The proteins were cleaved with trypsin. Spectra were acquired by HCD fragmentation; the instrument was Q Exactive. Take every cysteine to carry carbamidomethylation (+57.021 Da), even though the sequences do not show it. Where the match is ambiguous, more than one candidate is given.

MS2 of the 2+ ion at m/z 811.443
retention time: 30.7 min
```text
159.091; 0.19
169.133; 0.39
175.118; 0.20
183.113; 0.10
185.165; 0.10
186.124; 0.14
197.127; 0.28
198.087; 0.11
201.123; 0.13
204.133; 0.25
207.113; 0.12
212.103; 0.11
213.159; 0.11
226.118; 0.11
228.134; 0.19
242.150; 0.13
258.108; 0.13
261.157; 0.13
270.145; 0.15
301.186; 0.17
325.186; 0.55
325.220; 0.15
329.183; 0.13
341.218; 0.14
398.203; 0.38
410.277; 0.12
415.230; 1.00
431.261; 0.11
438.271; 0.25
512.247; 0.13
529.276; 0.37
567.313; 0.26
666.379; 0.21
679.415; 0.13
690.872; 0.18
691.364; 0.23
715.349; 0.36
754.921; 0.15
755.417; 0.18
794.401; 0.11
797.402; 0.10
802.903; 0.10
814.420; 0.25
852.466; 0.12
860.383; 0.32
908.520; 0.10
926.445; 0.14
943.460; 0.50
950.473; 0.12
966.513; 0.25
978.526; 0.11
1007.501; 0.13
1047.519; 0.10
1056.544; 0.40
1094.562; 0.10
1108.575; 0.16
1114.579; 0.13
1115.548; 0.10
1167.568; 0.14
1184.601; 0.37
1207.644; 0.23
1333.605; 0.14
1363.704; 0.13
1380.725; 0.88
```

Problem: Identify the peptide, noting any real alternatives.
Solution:
- (ac)-AKPVQIEVWNPNGK	90%

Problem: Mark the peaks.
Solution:
159.09: Imm-W
169.13: int PV-CO
186.12: y2-H2O
197.13: int PV
204.13: y2
212.10: int NP
228.13: int VQ
242.15: b2
325.19: int PVQ
325.22: int KPV
341.22: int VQI
398.20: y4-NH3
410.28: a4
415.23: y4
438.27: b4
512.25: y5-NH3
529.28: y5
567.31: int PVQIE
666.38: int PVQIEV
679.42: b6
690.87: y12 2+
715.35: y6
754.92: y13 2+
755.42: y13 2+ iso1
797.40: y7-NH3
814.42: y7
926.45: y8-NH3
943.46: y8
1056.54: y9
1167.57: y10-NH3
1184.60: y10
1207.64: b10
1363.70: y12-NH3
1380.73: y12

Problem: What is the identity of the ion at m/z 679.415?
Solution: The peak at m/z 679.415 is the ion b6, which here means the first 6 residues (AKPVQI), charge 1+.